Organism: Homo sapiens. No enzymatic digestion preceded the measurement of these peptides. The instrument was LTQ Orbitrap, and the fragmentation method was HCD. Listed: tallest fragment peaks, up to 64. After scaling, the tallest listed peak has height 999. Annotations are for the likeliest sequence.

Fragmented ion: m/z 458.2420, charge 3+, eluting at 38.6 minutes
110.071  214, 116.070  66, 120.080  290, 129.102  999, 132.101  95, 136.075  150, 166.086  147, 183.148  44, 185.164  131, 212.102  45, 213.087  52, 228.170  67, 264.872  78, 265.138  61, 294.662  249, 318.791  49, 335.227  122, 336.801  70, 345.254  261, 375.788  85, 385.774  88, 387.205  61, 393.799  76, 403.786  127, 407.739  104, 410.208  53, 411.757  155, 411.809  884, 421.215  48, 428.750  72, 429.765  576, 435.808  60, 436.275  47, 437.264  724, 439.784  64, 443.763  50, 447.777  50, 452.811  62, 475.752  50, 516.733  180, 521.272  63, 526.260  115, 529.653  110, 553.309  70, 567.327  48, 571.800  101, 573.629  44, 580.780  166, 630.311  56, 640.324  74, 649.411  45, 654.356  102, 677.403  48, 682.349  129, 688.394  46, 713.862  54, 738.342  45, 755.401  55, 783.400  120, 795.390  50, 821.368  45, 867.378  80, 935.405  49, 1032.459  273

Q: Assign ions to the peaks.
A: 120.08 -> imm F, 166.09 -> y1+, 185.16 -> a2+, 516.73 -> y9++, 580.78 -> y10++, 630.31 -> y11++, 821.37 -> y7+, 935.41 -> y8+, 1032.46 -> y9+

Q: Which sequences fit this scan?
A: IVKPNGEKPDEF, probability 0.99

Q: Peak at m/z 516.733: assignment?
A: The annotation at m/z 516.733 is y9++, which stands for the last 9 residues (PNGEKPDEF), charge 2+.

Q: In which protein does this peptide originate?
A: Small ribosomal subunit protein eS7 (RPS7, P62081), residues 8 to 19.

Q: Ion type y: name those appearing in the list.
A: y1, y7, y8, y9, y10 and y11.

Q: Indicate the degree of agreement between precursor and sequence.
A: The mass error is +0.5 ppm, as the calculated m/z is 458.2418.